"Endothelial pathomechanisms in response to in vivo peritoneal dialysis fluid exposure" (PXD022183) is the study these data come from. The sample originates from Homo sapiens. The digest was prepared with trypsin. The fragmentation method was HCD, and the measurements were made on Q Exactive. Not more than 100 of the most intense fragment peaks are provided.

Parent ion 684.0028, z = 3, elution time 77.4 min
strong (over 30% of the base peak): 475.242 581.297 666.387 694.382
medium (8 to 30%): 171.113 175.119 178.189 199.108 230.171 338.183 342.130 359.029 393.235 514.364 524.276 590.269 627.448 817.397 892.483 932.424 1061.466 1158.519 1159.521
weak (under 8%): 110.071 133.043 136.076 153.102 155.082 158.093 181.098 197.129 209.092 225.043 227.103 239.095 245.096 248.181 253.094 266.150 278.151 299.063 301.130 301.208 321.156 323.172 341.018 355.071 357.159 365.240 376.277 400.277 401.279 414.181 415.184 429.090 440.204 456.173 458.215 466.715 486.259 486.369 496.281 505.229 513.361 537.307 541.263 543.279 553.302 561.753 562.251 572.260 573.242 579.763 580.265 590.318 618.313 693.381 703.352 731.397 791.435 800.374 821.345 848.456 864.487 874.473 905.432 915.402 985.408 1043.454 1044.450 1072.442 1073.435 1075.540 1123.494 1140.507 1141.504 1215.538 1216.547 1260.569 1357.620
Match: [TMT6plex]-YMGLPTPEDNLDHYR (99%)
Molecular formula: C88[13C]4H137N22[15N]O28S
Calculated monoisotopic mass: 2048.9829 Da
Bond coverage: 14 of 14
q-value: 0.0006
Protein: Dipeptidyl peptidase 4 (DPP4, P27487)
Position in protein: 670-684
Species: Homo sapiens
Peak labels:
y1 175.119
y2 338.183
y3 475.242
y4 590.269
y5 703.352
y6 817.397
y7 932.424
y7++ 466.715
y8 1061.466
y9 1158.519
y9++ 579.763
b1 393.235
b2 524.276
b3 581.297
b4 694.382
b5 791.435
b6 892.483
y1-NH3 158.093
y2-NH3 321.156
y3-NH3 458.215
y4-H2O 572.260
y4-NH3 573.242
y6-NH3 800.374
y7-NH3 915.402
y8-H2O 1043.454
y9-H2O 1140.507
b6-H2O 874.473
a1 365.240
a2 496.281
a3 553.302
a4 666.387
a6 864.487
internal GL 171.113
internal PT-H2O 181.098
internal PT 199.108
internal PE-H2O 209.092
internal PE 227.103
internal DH 253.094
internal HY 301.130
internal PED 342.130
internal PEDN 456.173
H immonium 110.071
Y immonium 136.076
cleaved tag 230.171
y9++ isotope 580.265
y9 isotope 1159.521